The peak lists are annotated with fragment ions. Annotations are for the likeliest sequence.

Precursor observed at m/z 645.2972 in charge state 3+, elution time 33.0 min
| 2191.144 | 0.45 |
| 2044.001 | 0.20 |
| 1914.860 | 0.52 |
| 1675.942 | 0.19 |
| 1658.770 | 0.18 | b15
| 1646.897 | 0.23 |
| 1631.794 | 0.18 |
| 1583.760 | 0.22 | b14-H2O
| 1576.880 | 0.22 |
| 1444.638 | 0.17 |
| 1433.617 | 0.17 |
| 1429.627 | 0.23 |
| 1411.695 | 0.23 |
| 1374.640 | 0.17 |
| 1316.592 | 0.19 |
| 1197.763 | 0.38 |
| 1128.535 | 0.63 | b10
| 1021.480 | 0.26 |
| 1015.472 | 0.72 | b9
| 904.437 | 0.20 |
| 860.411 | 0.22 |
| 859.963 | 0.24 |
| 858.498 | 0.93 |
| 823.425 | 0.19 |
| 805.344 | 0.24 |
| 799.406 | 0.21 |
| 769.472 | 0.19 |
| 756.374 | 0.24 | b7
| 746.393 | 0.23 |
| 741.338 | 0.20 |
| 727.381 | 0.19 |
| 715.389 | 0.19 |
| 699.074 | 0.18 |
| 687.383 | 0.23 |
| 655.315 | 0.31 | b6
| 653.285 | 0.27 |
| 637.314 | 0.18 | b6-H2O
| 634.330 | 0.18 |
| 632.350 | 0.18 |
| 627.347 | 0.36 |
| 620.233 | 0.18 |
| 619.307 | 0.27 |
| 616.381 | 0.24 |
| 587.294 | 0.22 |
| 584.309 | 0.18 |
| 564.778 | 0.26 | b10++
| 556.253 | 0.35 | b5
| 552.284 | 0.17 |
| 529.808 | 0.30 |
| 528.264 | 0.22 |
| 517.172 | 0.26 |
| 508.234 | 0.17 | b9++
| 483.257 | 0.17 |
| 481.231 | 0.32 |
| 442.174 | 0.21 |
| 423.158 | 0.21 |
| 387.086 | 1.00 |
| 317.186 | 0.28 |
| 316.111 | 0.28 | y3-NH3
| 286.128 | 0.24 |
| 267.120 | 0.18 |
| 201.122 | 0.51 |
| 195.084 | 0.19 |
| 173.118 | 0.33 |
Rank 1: VDGHFVTMQIWDTAGQE (prob. 90%)
Monoisotopic mass: 1932.8676 Da | Error: +1.1 ppm | Matched intensity: 20% | Backbone bonds with an ion: 6 of 16 | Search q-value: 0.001 | From protein: Ras-related protein Rab-9A (RAB9A, P51151) | Protein's organism: Homo sapiens | Neutral mass: 1932.870 Da

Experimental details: Sample organism: Homo sapiens. Recorded for this sample: run type: fraction series; strain: IHW09052; material: HLA-homozygous B lymphoblastoid cells; medium: RPMI with 15% fetal bovine serum and sodium pyruvate; extract: HLA-DQ-bound peptides (SPVL3 antibody affinity eluate); fraction: RP-HPLC fraction 24. Peptides analyzed as is, no protease digest. Acquisition instrument: TripleTOF 5600.